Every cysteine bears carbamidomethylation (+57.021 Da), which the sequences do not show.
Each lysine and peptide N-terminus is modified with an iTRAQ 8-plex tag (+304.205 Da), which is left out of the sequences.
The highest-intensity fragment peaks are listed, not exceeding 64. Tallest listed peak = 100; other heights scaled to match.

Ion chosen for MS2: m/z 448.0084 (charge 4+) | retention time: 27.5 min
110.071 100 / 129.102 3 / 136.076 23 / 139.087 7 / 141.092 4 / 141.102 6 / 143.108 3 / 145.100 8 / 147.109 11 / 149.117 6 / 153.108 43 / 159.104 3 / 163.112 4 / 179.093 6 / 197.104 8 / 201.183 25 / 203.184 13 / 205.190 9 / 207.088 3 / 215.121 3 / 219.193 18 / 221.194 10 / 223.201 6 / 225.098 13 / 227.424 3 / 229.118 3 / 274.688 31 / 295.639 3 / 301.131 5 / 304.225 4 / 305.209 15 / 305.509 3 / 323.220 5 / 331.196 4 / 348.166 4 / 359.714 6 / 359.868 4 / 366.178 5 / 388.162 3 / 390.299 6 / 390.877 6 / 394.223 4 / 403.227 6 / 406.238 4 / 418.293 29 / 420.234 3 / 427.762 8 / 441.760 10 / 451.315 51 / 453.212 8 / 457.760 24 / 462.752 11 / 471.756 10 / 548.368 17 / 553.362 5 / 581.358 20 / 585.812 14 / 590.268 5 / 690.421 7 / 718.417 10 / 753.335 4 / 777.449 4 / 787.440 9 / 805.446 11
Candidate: IYHSHIDAPK
How sure: high, 99%
Mods: only the fixed ones
Elemental formula: C68[13C]14H129N21[15N]2O21
Calculated mass: 1788.0144 Da
Matched intensity: 60%
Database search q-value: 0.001
Observed mass: 1788.004 Da
Fragment annotation:
110.071 100 = imm H / 129.102 3 = ? / 136.076 23 = imm Y / 139.087 7 = ? / 141.092 4 = ? / 141.102 6 = ? / 143.108 3 = ? / 145.100 8 = ? / 147.109 11 = ? / 149.117 6 = ? / 153.108 43 = ? / 159.104 3 = ? / 163.112 4 = ? / 179.093 6 = ? / 197.104 8 = internal HS-CO / 201.183 25 = ? / 203.184 13 = ? / 205.190 9 = ? / 207.088 3 = internal HS-H2O / 215.121 3 = ? / 219.193 18 = ? / 221.194 10 = ? / 223.201 6 = ? / 225.098 13 = internal HS / 227.424 3 = ? / 229.118 3 = internal ID / 274.688 31 = y2²⁺ / 295.639 3 = ? / 301.131 5 = ? / 304.225 4 = ? / 305.209 15 = intact tag / 305.509 3 = ? / 323.220 5 = ? / 331.196 4 = ? / 348.166 4 = ? / 359.714 6 = b3²⁺ / 359.868 4 = ? / 366.178 5 = internal HID / 388.162 3 = internal YHS / 390.299 6 = a1 / 390.877 6 = b7³⁺ / 394.223 4 = b4-H2O²⁺ / 403.227 6 = b4²⁺ / 406.238 4 = ? / 418.293 29 = b1 / 420.234 3 = ? / 427.762 8 = ? / 441.760 10 = ? / 451.315 51 = y1 / 453.212 8 = ? / 457.760 24 = ? / 462.752 11 = b5-H2O²⁺ / 471.756 10 = b5²⁺ / 548.368 17 = y2 / 553.362 5 = a2 / 581.358 20 = b2 / 585.812 14 = b7²⁺ / 590.268 5 = ? / 690.421 7 = a3 / 718.417 10 = b3 / 753.335 4 = ? / 777.449 4 = a4 / 787.440 9 = b4-H2O / 805.446 11 = b4

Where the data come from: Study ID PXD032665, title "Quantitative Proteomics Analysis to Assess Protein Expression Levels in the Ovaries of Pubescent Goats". The origin of the sample is Capra hircus. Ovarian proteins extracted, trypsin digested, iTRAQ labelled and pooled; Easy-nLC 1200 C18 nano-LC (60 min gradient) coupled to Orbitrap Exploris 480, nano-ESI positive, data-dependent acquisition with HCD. Conditions of this sample: strain: Anhui white goat; material: ovary; itraq mix: prepubertal and pubertal ovaries. The peptides result from digestion with trypsin.